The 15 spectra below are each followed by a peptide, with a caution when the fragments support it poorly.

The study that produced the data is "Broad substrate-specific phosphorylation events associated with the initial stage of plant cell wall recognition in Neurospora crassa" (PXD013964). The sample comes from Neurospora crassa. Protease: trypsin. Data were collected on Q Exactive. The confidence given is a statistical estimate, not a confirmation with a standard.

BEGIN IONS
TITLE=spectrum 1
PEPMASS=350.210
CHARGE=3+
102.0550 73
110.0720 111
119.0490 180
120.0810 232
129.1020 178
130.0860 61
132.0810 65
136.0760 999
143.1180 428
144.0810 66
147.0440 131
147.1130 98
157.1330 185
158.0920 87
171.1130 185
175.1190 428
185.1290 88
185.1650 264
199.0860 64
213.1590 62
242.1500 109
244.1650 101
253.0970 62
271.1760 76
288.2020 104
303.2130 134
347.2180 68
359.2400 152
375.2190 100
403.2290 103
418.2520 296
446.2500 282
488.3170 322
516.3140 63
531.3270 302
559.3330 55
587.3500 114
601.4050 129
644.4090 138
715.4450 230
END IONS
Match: YGIALLDRK
Conf.: 0.99
Peak identities: y1-18 129.1020, y1-17 130.0860, imm. Y 136.0760, y1 147.1130, internal GIA 242.1500, y2 303.2130, y4 531.3270, y5 644.4090, y6 715.4450

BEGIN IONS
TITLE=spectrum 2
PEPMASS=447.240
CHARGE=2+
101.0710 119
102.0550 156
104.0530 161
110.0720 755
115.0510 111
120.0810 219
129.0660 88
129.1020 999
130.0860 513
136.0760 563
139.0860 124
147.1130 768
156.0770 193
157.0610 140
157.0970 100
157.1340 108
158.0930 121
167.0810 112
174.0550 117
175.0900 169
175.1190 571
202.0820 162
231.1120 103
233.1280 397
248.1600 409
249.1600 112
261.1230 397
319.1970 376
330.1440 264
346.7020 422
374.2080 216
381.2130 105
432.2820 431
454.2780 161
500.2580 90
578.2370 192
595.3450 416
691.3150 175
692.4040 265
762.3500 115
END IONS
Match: GGSPYLATK
Conf.: 0.99
Peak identities: b2 115.0510, y1-18 129.1020, y1-17 130.0860, imm. Y 136.0760, y1 147.1130, b3 202.0820, internal PY-28 233.1280, y2 248.1600, internal PY 261.1230, y3 319.1970, y6^2 346.7020, internal PYL 374.2080, y7-18^2 381.2130, y4 432.2820, y5 595.3450, y6 692.4040

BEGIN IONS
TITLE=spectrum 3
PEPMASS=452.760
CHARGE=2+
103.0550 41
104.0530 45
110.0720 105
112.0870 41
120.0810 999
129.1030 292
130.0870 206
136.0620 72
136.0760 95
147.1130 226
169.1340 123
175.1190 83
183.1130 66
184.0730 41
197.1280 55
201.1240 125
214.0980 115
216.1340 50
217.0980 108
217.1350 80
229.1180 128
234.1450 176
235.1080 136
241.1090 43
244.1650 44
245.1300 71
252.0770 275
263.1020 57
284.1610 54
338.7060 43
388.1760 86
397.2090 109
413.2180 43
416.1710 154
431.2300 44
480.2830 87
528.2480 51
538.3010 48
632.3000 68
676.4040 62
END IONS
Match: IDPVSFVK
Conf.: 0.90
Peak identities: imm. F 120.0810, y1-18 129.1030, y1-17 130.0870, y1 147.1130, a2 201.1240, b2 229.1180, internal PVS 284.1610, y6^2 338.7060, internal PVSF 431.2300, y4 480.2830, y6 676.4040

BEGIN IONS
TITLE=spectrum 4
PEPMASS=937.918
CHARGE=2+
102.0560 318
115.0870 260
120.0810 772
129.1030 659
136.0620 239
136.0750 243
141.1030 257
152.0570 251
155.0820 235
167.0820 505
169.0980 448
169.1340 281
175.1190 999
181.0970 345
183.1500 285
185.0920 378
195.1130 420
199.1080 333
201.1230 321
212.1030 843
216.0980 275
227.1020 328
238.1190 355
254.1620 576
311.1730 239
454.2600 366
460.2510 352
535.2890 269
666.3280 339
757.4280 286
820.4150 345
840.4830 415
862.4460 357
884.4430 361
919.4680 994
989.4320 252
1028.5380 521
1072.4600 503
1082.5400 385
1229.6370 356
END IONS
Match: FGGFS[Phospho]PSSPSSPLSPTSR
Conf.: 0.35
Runners-up: FGGFSPSS[Phospho]PSSPLSPTSR - 0.20; FGGFSPS[Phospho]SPSSPLSPTSR - 0.05; another sequence or form - 0.40
The fragments leave the site open.
Peak identities (best match): imm. F 120.0810, y1 175.1190, y4 460.2510, y7 757.4280, y10 1028.5380

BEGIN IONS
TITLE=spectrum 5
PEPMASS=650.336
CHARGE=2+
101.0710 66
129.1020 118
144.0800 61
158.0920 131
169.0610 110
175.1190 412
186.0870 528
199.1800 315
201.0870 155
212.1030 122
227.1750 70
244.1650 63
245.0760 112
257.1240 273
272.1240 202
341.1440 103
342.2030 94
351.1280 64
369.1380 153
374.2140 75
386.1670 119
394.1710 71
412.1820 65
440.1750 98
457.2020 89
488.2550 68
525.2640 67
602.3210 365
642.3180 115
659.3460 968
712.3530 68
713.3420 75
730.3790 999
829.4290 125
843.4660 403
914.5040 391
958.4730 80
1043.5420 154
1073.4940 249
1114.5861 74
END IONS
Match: ANAEALAGPGSSVR
Conf.: 0.99
Peak identities: a2 158.0920, b2-17 169.0610, y1 175.1190, b2 186.0870, internal AE 201.0870, internal GPG 212.1030, b3 257.1240, internal AEA 272.1240, b4-17 369.1380, b4 386.1670, b5-17 440.1750, b5 457.2020, y6 602.3210, y7-17 642.3180, y7 659.3460, y8 730.3790, y9 843.4660, y10 914.5040, y11 1043.5420, y12 1114.5861

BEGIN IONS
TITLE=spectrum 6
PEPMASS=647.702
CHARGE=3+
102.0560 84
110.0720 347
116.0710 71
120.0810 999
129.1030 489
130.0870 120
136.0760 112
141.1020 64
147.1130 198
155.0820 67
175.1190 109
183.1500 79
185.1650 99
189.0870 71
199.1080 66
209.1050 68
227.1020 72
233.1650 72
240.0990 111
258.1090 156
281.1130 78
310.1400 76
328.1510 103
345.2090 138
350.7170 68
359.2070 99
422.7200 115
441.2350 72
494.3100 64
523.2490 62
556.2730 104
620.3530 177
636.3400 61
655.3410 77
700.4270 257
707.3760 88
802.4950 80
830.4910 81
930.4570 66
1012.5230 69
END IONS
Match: STSVPTKNDVLVPETLLK
Conf.: 0.60
Runners-up: another sequence or form - 0.40
Peak identities: imm. E 102.0560, y1-18 129.1030, y1-17 130.0870, y1 147.1130, b2 189.0870, b3-18 258.1090, y6^2 350.7170, y6 700.4270, b9 930.4570

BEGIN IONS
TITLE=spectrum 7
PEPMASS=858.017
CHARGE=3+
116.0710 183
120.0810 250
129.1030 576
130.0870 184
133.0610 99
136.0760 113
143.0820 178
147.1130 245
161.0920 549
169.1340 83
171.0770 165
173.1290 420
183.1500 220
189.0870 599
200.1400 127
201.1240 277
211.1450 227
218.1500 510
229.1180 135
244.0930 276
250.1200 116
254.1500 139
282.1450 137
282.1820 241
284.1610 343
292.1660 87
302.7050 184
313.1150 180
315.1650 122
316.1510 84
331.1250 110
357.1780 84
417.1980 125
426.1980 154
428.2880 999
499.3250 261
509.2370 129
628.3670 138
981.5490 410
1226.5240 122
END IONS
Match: TSIDQSINYKDDS[Phospho]S[Phospho]DDEAPLAK
Conf.: 0.35
Runners-up: TSIDQS[Phospho]INYKDDS[Phospho]SDDEAPLAK - 0.20; TSIDQS[Phospho]INYKDDSS[Phospho]DDEAPLAK - 0.20; TSIDQSINY[Phospho]KDDSS[Phospho]DDEAPLAK - 0.05; another sequence or form - 0.20
The fragments leave the site open.
Peak identities (best match): y1-18 129.1030, y1-17 130.0870, imm. Y 136.0760, y1 147.1130, a2 161.0920, b2-18 171.0770, internal PL-28 183.1500, b2 189.0870, y2-18 200.1400, y2-17 201.1240, internal PL 211.1450, y2 218.1500, internal ID 229.1180, internal DQ 244.0930, internal APL 282.1820, b3-18 284.1610, internal YK 292.1660, internal DQS-18 313.1150, internal SIN 315.1650, internal SID 316.1510, internal DQS 331.1250, internal IDQ 357.1780, b4 417.1980, y4 428.2880, y5 499.3250, y6 628.3670

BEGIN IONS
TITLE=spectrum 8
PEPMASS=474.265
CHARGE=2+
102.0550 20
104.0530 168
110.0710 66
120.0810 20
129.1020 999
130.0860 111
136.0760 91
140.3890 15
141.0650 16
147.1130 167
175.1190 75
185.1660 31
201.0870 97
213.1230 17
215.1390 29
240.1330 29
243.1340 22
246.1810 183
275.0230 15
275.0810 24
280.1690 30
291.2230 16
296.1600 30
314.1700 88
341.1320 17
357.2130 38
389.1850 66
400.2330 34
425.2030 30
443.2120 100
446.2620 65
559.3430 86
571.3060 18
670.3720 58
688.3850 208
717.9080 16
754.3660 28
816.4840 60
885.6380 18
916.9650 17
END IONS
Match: MKEIAEVK
Conf.: 0.99
Peak identities: imm. E 102.0550, imm. M 104.0530, y1-18 129.1020, y1-17 130.0860, y1 147.1130, y2 246.1810, internal EIA-18 296.1600, internal EIA 314.1700, y3-18 357.2130, b3 389.1850, y7-17^2 400.2330, internal EIAE 443.2120, y4 446.2620, y5 559.3430, y6-18 670.3720, y6 688.3850, y7 816.4840

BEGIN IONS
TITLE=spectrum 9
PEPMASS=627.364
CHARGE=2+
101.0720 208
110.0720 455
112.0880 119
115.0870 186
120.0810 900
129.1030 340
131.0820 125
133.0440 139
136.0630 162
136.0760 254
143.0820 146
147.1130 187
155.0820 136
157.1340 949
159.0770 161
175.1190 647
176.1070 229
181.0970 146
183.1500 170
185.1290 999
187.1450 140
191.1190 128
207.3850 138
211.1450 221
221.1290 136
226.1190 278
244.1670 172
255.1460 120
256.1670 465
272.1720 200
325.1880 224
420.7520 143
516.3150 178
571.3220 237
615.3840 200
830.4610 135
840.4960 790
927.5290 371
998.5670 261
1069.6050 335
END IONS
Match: ALAASPQVLVER
Conf.: 0.99
Peak identities: imm. Q 101.0720, imm. R-17 112.0880, internal AA-28 115.0870, internal AS-28 131.0820, internal AA 143.0820, a2 157.1340, internal AS 159.0770, y1 175.1190, b2 185.1290, internal PQ 226.1190, b3 256.1670, internal PQV 325.1880, y7^2 420.7520, y4 516.3150, y5 615.3840, y7 840.4960, y8 927.5290, y9 998.5670, y10 1069.6050

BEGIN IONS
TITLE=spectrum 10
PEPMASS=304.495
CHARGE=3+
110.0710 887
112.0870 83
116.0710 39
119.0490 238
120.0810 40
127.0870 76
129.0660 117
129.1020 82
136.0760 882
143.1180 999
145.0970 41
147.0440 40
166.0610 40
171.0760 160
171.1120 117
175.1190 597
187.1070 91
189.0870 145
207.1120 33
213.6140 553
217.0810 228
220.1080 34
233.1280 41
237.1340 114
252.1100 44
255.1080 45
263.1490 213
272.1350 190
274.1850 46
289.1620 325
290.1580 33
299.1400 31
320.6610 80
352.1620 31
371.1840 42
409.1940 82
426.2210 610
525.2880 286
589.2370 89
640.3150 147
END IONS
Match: GLTDVHNR
Conf.: 0.99
Peak identities: imm. H 110.0710, imm. R-17 112.0870, a2 143.1180, b2 171.1120, y1 175.1190, internal TD-28 189.0870, y3^2 213.6140, internal TD 217.0810, internal VH 237.1340, internal HN 252.1100, y4^2 263.1490, y2-17 272.1350, y2 289.1620, y5^2 320.6610, internal DVH 352.1620, y6^2 371.1840, y3-17 409.1940, y3 426.2210, y4 525.2880, y5 640.3150

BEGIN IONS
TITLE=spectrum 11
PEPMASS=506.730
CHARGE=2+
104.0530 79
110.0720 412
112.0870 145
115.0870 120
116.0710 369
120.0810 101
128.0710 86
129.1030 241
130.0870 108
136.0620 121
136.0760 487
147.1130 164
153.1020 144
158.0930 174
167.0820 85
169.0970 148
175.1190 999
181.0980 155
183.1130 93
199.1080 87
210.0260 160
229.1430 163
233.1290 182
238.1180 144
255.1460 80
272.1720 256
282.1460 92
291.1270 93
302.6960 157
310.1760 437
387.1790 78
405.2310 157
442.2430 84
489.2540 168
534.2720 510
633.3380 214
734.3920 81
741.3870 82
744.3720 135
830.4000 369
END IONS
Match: T[Phospho]PTVEMVR
Conf.: 0.98
Peak identities: imm. M 104.0530, imm. R-17 112.0870, y1-17 158.0930, y1 175.1190, b2-98 181.0980, b3-98 282.1460, y3 405.2310, y4 534.2720, y5 633.3380, y6 734.3920

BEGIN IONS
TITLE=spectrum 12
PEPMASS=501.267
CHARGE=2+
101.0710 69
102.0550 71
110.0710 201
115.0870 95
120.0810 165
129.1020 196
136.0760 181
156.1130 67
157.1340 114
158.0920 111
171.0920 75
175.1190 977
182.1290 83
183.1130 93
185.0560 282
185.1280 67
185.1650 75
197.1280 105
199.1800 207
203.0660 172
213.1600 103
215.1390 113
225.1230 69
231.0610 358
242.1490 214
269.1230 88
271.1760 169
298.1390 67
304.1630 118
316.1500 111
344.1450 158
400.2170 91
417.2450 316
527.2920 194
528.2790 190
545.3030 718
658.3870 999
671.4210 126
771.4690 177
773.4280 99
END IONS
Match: DDIIQLER
Conf.: 0.99
Peak identities: imm. Q 101.0710, imm. E 102.0550, y1-17 158.0920, y1 175.1190, a2 203.0660, b2 231.0610, internal IQ 242.1490, y2 304.1630, a3 316.1500, b3 344.1450, y3-17 400.2170, y3 417.2450, y4-18 527.2920, y4-17 528.2790, y4 545.3030, y5 658.3870, y6 771.4690

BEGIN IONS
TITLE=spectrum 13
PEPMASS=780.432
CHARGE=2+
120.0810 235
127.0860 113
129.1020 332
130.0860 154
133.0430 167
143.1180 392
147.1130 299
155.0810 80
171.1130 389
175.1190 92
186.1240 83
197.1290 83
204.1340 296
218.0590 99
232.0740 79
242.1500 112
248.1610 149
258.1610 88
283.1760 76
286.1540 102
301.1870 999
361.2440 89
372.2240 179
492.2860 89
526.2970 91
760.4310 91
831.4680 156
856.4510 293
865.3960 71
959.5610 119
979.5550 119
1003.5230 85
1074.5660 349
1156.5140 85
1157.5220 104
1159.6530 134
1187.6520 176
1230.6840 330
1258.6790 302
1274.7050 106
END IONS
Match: VWSLDKANVLATSR
Conf.: 0.90
Peak identities: y1 175.1190, a2 258.1610, b2 286.1540, y7 760.4310, y8 831.4680, y9 959.5610, y12 1274.7050
Probably mixed in: LRVEGVSDFALAPGK [z=2] - y1 147.1130, y2 204.1340, y3 301.1870, y4 372.2240, b8 856.4510, b9 1003.5230, b12 1258.6790

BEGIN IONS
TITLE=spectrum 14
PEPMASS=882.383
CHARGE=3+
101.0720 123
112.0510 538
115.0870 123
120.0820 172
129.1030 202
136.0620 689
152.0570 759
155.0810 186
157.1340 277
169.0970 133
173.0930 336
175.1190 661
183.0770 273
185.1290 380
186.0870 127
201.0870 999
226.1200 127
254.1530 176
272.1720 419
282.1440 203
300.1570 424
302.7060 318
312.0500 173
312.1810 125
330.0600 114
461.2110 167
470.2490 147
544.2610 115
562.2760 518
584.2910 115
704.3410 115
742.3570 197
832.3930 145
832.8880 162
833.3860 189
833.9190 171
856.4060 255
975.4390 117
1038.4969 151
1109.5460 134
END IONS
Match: EAVLANTQAGSS[Phospho]QTAS[Phospho]LNGTNGTHR
Conf.: 0.30
Runners-up: EAVLANTQAGS[Phospho]SQTAS[Phospho]LNGTNGTHR - 0.25; EAVLANT[Phospho]QAGSSQTAS[Phospho]LNGTNGTHR - 0.20; EAVLANTQAGSSQT[Phospho]AS[Phospho]LNGTNGTHR - 0.10; another sequence or form - 0.15
The fragments leave the site open.
Peak identities (best match): imm. Q 101.0720, a2 173.0930, y1 175.1190, b2-18 183.0770, b2 201.0870, b3-18 282.1440, b3 300.1570, y2 312.1810, y4 470.2490, y5 584.2910, y7 742.3570, y8 856.4060, y19-98^2 975.4390, y10-98 1038.4969, y11-98 1109.5460

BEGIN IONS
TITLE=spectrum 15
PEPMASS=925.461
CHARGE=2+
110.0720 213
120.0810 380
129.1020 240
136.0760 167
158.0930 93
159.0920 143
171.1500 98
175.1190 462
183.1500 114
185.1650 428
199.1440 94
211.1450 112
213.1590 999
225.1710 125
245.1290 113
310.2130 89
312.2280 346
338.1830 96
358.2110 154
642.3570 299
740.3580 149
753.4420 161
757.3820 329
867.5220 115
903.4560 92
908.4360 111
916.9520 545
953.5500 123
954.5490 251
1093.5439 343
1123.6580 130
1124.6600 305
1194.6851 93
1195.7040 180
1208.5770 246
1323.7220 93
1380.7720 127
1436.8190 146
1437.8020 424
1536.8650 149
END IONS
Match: RIKEDDTVFFFNYR
Conf.: 0.90
Peak identities: imm. F 120.0810, imm. Y 136.0760, y1-17 158.0930, y1 175.1190, y2 338.1830, b5 642.3570, b6-17 740.3580, b6 757.3820, p-17^2 916.9520, y8 1093.5439, y9 1208.5770